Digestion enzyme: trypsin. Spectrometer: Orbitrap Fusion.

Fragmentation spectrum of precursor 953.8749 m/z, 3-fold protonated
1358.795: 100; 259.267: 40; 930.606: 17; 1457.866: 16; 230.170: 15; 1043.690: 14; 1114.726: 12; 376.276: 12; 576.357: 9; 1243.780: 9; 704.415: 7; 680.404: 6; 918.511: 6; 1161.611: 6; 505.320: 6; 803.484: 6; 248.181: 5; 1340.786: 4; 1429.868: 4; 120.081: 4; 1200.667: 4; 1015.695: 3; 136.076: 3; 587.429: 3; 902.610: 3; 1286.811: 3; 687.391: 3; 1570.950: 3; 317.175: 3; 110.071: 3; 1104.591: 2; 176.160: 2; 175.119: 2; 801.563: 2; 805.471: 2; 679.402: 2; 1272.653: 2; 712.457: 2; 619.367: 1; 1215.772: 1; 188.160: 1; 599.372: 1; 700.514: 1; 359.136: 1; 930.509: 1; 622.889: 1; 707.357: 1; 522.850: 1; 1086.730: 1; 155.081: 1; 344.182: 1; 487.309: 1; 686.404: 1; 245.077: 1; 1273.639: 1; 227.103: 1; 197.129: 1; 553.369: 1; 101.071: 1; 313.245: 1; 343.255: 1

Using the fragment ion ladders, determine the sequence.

The precursor appears at m/z 953.8749 with charge 3+; its neutral mass is 2858.603 Da.

y ladder as read from the C-terminus, with water plus a proton (19.018) as the base:
y1 376.276: +357.258 = K(+229.16)
y2 505.320: +129.044 = E
y3 576.357: +71.037 = A
y4 704.415: +128.058 = Q
y5 803.484: +99.069 = V
y6 918.511: +115.027 = D
y7 1104.591: +186.080 = W
y8 1161.611: +57.020 = G
Subtracting the last y ion from MH+: 1698.00 = unidentified residues

b series (read from the N-terminus; start 1.007, a proton):
b1 587.429: +586.422 = K(+229.16) with the terminal +229.16
b2 700.514: +113.085 = L/I
b3 801.563: +101.049 = T
b4 930.606: +129.043 = E
b5 1043.690: +113.084 = L/I
b6 1114.726: +71.036 = A
b7 1243.780: +129.054 = E
b8 1358.795: +115.015 = maybe D
b9 1457.866: +99.071 = V
b10 1570.950: +113.084 = L/I

Across the two ladders, b 1570.950 to the complement of y 1161.611: 128.06 = Q

Combined: (+229.16)-K(+229.16)LTELAE[gap 115.015]VLQGWDVQAEK(+229.16). These steps give only the mass of each gap. I and L are not distinguished.

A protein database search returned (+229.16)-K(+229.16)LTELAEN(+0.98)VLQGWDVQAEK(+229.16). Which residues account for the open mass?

115.015: N(+0.98), 115.027 by calculation
The peptide's calculated mass is 2858.600 Da.

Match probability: 0.98
Peak assignments:
- 101.071: imm. Q
- 230.170: whole tag
- 245.077: int(EN(+0.98))
- 344.182: int(LTE)
- 359.136: int(GWD)
- 376.276: y1
- 487.309: y2-H2O
- 505.320: y2
- 576.357: y3
- 587.429: b1
- 686.404: y4-H2O
- 687.391: y4-NH3
- 700.514: b2
- 704.415: y4
- 801.563: b3
- 803.484: y5
- 902.610: a4
- 918.511: y6
- 930.606: b4
- 1015.695: a5
- 1043.690: b5
- 1086.730: a6
- 1104.591: y7
- 1114.726: b6
- 1161.611: y8
- 1215.772: a7
- 1243.780: b7
- 1272.653: y9-NH3
- 1340.786: b8-H2O
- 1358.795: b8
- 1429.868: a9
- 1457.866: b9
- 1570.950: b10